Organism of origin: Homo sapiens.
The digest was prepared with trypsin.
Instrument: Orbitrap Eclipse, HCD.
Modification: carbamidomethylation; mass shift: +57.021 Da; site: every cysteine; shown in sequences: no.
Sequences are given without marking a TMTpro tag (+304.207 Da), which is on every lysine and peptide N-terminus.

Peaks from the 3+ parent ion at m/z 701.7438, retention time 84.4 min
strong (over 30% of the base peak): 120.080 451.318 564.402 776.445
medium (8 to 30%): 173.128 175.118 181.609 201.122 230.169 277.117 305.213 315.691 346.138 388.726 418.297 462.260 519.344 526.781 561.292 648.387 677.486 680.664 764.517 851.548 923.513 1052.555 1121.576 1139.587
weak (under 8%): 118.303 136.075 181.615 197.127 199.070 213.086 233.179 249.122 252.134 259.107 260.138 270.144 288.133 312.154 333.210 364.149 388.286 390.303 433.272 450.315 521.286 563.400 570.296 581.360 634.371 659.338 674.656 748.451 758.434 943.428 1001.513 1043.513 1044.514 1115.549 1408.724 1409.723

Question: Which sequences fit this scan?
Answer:
* ITEQFESLSSILK - 0.99

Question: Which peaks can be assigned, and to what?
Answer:
120.080 → F immonium
173.128 → int SL-CO
201.122 → int SL
249.122 → int FE-CO
259.107 → int FE-H2O
277.117 → int FE
305.213 → whole tag
346.138 → int FES-H2O
364.149 → int FES
390.303 → a1+
418.297 → b1+
451.318 → y1+
519.344 → b2+
564.402 → y2+
648.387 → b3+
677.486 → y3+
748.451 → a4+
758.434 → b4-H2O+
764.517 → y4+
776.445 → b4+
851.548 → y5+
923.513 → b5+
1052.555 → b6+
1121.576 → b7-H2O+
1139.587 → b7+
1408.724 → b10-H2O+
1409.723 → b10-H2O+ isotope

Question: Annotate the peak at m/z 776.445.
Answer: m/z 776.445 = b4+; the first 4 residues (ITEQ), charge 1+.

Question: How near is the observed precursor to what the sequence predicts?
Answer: The deviation from the calculated m/z of 701.7446 is -1.2 ppm.